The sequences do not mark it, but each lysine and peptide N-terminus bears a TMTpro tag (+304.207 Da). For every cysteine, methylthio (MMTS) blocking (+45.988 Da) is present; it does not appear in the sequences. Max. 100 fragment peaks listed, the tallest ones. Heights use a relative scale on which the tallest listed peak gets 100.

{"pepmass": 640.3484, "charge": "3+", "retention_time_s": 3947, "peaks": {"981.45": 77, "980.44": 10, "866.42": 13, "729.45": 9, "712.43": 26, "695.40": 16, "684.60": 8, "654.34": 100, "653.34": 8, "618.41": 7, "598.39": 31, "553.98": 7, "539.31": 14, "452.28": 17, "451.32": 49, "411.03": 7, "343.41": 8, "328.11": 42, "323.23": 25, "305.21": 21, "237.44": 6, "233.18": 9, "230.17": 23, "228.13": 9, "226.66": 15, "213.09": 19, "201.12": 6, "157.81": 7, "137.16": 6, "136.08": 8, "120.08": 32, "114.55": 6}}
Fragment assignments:
120.08  immonium F
213.09  internal DP
228.13  internal LN
305.21  whole tag
328.11  internal DPD
451.32  y1
452.28  b1
539.31  b2
598.39  y2
654.34  b3
695.40  y3-NH3
712.43  y3
866.42  b5
981.45  b6
Call: FSDPDDLLNFK (99%)
Modified residues: only the fixed ones | Mass error: -5.2 ppm | Matched intensity: 73% | Cleavages seen: 8 of 10 | Protein match: NEDD8-conjugating enzyme Ubc12 (UBE2M, P61081) | Location: 51-61 | Species: Homo sapiens | Measured neutral mass: 1918.023 Da | Specificity: one end was not made by the enzyme | Order not shown by the fragments: P4-D5

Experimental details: Source species: Homo sapiens. Sample conditions: strain: LNCaP; material: nuclear lysate. Digestion enzyme: trypsin. Measured on Orbitrap Exploris 480 (HCD).